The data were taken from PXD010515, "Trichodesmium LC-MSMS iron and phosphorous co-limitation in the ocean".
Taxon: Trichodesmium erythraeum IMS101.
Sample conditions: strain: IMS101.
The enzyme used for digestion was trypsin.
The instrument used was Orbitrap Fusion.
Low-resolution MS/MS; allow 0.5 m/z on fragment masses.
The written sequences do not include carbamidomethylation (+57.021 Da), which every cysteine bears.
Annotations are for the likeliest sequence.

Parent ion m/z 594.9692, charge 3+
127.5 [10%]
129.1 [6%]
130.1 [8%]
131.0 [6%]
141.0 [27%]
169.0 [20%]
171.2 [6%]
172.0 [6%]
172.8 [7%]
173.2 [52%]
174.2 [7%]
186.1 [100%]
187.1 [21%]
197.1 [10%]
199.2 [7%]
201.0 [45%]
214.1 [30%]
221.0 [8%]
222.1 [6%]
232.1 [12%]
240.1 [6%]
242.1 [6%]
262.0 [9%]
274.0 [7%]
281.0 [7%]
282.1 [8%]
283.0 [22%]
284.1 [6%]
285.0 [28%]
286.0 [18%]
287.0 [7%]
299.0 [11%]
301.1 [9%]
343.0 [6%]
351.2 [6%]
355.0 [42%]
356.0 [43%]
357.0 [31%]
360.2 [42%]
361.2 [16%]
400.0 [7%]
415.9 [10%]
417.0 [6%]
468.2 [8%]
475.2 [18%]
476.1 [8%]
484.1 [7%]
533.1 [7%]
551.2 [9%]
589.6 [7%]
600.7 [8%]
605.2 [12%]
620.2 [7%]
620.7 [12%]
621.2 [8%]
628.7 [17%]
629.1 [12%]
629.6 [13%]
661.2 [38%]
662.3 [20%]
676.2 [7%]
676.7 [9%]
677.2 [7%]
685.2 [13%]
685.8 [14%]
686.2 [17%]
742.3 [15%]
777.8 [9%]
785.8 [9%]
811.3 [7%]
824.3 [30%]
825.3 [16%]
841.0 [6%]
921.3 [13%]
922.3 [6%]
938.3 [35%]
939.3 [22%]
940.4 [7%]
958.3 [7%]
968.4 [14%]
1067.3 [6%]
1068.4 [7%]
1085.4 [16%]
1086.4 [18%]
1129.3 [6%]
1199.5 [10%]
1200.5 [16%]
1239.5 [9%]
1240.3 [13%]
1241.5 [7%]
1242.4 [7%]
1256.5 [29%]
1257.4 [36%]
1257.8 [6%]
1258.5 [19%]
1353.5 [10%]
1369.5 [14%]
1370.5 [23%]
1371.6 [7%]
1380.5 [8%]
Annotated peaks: y3 +GRK = 360.2, y4 +D = 475.2, y5 +W = 661.2, y6 +Y = 824.3, y7 +N = 938.3, y8 +F = 1085.4, y9 +N = 1199.5, y9++ = 600.7, y10 +G = 1256.5, y10++ = 628.7, y11 +L = 1369.5, y11++ = 685.8, y12++ +I = 742.3, y13++ +S = 785.8, b2 +NV = 214.1, b3 +S = 301.1, y3-NH3 = 343.0, y7-NH3 = 921.3, y8-NH3 = 1068.4, y10-NH3 = 1239.5, y11-H2O++ = 676.2, b2-NH3 = 197.1, b3-H2O = 283.0, a2 = 186.1, y4 isotope = 476.1, y5 isotope = 662.3, y6 isotope = 825.3, y7-NH3 isotope = 922.3, y7 isotope = 939.3
Candidates, best first:
#1 NVSILGNFNYWDGRK - very high
Molecular formula: C81H119N23O23 | Monoisotopic mass: 1781.8849 Da | Precursor mass error: +0.5 ppm | Cleavages seen: 11 of 14 | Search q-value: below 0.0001 | Taxon: Trichodesmium erythraeum | Precursor neutral mass: 1781.886 Da | Order not shown by the fragments: N1-V2, G13-K15